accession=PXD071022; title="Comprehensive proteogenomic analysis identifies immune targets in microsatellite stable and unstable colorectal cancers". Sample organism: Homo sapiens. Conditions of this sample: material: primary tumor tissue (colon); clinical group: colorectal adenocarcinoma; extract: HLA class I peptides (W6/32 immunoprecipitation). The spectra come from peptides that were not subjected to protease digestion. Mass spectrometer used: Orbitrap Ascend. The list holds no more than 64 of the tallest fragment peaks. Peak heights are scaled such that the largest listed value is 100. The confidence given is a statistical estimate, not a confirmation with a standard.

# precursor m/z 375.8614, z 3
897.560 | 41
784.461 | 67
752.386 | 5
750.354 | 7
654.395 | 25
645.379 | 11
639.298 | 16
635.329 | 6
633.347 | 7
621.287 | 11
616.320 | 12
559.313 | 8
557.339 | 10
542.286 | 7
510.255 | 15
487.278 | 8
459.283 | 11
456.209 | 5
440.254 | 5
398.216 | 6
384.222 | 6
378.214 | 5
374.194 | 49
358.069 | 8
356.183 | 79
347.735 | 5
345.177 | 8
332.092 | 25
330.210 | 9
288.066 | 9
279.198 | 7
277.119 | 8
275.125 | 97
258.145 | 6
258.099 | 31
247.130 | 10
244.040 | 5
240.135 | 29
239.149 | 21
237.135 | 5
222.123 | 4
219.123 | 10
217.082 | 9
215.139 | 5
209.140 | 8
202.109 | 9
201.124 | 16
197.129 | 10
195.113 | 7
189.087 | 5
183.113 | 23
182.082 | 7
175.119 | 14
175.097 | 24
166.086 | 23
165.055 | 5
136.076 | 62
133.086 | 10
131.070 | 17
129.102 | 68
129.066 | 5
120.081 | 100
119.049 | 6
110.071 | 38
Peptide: HHVLEKSEF (0.99)
Calculated mass: 1124.5615 Da
Mass error: +0.8 ppm
Backbone bonds with an ion: 5 of 8
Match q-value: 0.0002
Measured neutral mass: 1124.562 Da
Labelled peaks:
897.560 | 41 unassigned
784.461 | 67 unassigned
752.386 | 5 y(6)
750.354 | 7 unassigned
654.395 | 25 unassigned
645.379 | 11 unassigned
639.298 | 16 y(5)
635.329 | 6 unassigned
633.347 | 7 unassigned
621.287 | 11 y(5)-18
616.320 | 12 b(5)
559.313 | 8 unassigned
557.339 | 10 unassigned
542.286 | 7 unassigned
510.255 | 15 y(4)
487.278 | 8 b(4)
459.283 | 11 a(4)
456.209 | 5 unassigned
440.254 | 5 unassigned
398.216 | 6 unassigned
384.222 | 6 unassigned
378.214 | 5 unassigned
374.194 | 49 b(3)
358.069 | 8 unassigned
356.183 | 79 b(3)-18
347.735 | 5 unassigned
345.177 | 8 EKS internal
332.092 | 25 unassigned
330.210 | 9 unassigned
288.066 | 9 unassigned
279.198 | 7 unassigned
277.119 | 8 y(2)-18
275.125 | 97 b(2)
258.145 | 6 unassigned
258.099 | 31 unassigned
247.130 | 10 a(2)
244.040 | 5 unassigned
240.135 | 29 unassigned
239.149 | 21 unassigned
237.135 | 5 unassigned
222.123 | 4 unassigned
219.123 | 10 unassigned
217.082 | 9 unassigned
215.139 | 5 unassigned
209.140 | 8 unassigned
202.109 | 9 unassigned
201.124 | 16 unassigned
197.129 | 10 unassigned
195.113 | 7 unassigned
189.087 | 5 unassigned
183.113 | 23 unassigned
182.082 | 7 unassigned
175.119 | 14 unassigned
175.097 | 24 unassigned
166.086 | 23 y(1)
165.055 | 5 unassigned
136.076 | 62 unassigned
133.086 | 10 unassigned
131.070 | 17 unassigned
129.102 | 68 unassigned
129.066 | 5 unassigned
120.081 | 100 F immonium
119.049 | 6 unassigned
110.071 | 38 H immonium